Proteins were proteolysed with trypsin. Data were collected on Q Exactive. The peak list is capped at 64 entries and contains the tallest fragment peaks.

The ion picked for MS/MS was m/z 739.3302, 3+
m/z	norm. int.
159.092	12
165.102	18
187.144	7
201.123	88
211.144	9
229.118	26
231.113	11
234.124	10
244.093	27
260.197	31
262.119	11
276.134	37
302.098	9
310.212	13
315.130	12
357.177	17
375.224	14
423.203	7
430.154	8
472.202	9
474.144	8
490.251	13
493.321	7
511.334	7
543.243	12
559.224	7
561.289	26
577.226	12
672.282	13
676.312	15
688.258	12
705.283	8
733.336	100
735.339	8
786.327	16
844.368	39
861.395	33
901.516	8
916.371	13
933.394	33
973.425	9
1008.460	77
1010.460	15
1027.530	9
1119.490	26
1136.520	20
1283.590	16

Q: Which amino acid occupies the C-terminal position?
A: Lysine (K).

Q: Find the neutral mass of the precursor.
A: Result 2214.969 Da; calc: (m/z − 1.00728) × 3.

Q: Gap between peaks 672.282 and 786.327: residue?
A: With a residue mass of 114.043, asparagine (N) matches the gap of 114.045.

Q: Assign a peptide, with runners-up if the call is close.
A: DLQDAENFFQFQGDADDLK (99%)

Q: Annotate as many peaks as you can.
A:
260.197 y2+
375.224 y3+
490.251 y4+
561.289 y5+
676.312 y6+
733.336 y7+
861.395 y8+
1008.460 y9+
1136.520 y10+
1283.590 y11+
229.118 b2+
357.177 b3+
472.202 b4+
543.243 b5+
672.282 b6+
786.327 b7+
933.394 b8+
844.368 y8-NH3+
1119.490 y10-NH3+
916.371 b8-NH3+
201.123 a2+
234.124 int(NF-CO)
244.093 int(QD)
262.119 int(NF)
276.134 int(FQ)
302.098 int(DAD)
315.130 int(QDA)
423.203 int(FFQ)
430.154 int(DAEN)

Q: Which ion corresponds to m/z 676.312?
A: m/z 676.312 corresponds to y6+, i.e. the last 6 residues (DADDLK), charge 1+.

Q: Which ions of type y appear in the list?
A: y2, y3, y4, y5, y6, y7, y8, y9, y10 and y11.

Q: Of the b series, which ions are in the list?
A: b2, b3, b4, b5, b6, b7 and b8.

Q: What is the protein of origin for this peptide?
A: Spectrin beta chain, erythrocytic (Sptb, P15508), residues 730 to 748.